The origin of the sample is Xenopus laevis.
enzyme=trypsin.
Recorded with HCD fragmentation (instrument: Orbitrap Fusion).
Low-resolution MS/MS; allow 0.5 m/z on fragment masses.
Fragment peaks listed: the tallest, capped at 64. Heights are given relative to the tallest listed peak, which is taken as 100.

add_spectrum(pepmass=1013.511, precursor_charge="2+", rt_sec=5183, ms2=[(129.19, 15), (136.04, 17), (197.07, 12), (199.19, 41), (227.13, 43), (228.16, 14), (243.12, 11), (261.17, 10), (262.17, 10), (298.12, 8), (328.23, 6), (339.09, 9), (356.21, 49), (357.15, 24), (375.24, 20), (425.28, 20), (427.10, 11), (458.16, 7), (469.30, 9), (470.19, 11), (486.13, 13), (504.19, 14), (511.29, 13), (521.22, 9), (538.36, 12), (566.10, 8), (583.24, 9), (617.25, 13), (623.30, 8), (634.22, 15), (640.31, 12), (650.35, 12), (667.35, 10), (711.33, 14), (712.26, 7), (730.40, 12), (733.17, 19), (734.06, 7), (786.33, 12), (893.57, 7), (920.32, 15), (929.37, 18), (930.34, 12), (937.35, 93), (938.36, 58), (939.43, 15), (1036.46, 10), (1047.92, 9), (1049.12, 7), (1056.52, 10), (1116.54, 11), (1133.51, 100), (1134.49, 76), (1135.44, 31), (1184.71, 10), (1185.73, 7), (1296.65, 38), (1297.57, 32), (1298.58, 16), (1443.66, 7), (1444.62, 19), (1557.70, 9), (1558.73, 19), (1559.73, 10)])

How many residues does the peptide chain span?
Peptide length = 17 residues.

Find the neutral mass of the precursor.
2025.007 Da, found by subtracting 1.00728 from the m/z and multiplying the difference by 2.

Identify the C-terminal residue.
Lysine, i.e. K.

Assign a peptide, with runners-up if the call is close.
IIEINFYPVPEAEYSNK (prob. 99%)

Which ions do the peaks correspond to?
y2 = 261.17, y4 = 511.29, y5 = 640.31, y6 = 711.33, y8 = 937.35, y9 = 1036.46, y10 = 1133.51, y11 = 1296.65, y12 = 1443.66, y13 = 1557.70, b2 = 227.13, b3 = 356.21, b4 = 469.30, b5 = 583.24, b6 = 730.40, b7 = 893.57, y2-H2O = 243.12, y5-NH3 = 623.30, y8-NH3 = 920.32, y10-NH3 = 1116.54, a2 = 199.19, a3 = 328.23, Y immonium = 136.04, y6 13C = 712.26, y8 13C = 938.36, y10 13C = 1134.49, y11 13C = 1297.57

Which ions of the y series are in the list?
y2, y4, y5, y6, y8, y9, y10, y11, y12 and y13.